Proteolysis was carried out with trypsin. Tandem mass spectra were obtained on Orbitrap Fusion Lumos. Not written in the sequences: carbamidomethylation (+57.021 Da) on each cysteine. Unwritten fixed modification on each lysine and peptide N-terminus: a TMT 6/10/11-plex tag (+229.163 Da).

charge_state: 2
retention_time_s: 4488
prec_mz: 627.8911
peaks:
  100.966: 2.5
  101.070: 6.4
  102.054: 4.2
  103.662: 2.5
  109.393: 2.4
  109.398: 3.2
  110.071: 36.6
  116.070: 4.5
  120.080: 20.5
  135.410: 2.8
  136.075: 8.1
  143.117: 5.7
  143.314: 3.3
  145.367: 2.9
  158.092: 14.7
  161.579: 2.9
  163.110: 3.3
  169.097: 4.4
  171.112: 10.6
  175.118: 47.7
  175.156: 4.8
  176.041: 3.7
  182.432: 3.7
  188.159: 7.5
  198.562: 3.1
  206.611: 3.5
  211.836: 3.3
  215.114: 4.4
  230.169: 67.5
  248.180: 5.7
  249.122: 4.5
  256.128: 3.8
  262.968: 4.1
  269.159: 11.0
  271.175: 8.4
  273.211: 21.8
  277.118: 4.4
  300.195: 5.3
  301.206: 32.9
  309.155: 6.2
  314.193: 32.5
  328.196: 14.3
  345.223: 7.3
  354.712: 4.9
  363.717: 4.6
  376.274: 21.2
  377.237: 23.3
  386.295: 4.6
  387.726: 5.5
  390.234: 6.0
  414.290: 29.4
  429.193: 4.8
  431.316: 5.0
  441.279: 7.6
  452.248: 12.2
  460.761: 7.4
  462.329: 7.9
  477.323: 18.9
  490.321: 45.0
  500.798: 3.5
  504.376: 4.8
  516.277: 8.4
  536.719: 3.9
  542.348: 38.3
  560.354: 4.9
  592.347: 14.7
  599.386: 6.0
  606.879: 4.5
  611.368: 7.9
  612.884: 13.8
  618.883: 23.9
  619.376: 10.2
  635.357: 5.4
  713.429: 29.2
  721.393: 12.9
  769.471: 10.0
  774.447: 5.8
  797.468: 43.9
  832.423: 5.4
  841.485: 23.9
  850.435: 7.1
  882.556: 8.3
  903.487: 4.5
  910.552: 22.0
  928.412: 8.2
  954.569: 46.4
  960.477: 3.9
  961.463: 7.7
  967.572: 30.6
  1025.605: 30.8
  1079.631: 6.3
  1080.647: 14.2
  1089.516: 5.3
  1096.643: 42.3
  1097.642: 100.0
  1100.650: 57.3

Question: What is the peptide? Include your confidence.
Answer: ALQSPALGLR
Estimated confidence: very high, 99%

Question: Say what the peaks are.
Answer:
230.169 tag ion
175.118 y1
954.569 y9
797.468 b6
542.348 b3
301.206 b1
967.572 b8
414.290 b2
713.429 y7
618.883 p-H2O++
841.485 y8
910.552 b7
273.211 a1
158.092 y1-NH3
328.196 y3-NH3
1080.647 b9
619.376 p-NH3++
769.471 a6
271.175 y2-NH3
882.556 a7
611.368 b4-H2O
441.279 y4-NH3
345.223 y3
101.070 imm(Q)
386.295 a2
256.128 internal SPA

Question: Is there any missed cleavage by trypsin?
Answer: Missed cleavages: none.

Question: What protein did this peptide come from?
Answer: IQ motif containing GTPase activating protein 1 (IQGAP1, A0ABI7Y4J9), residues 327 to 336.

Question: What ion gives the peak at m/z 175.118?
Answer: m/z 175.118 is y1: the last residue (R), charge 1+.

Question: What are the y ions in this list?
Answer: y1, y3, y7, y8 and y9.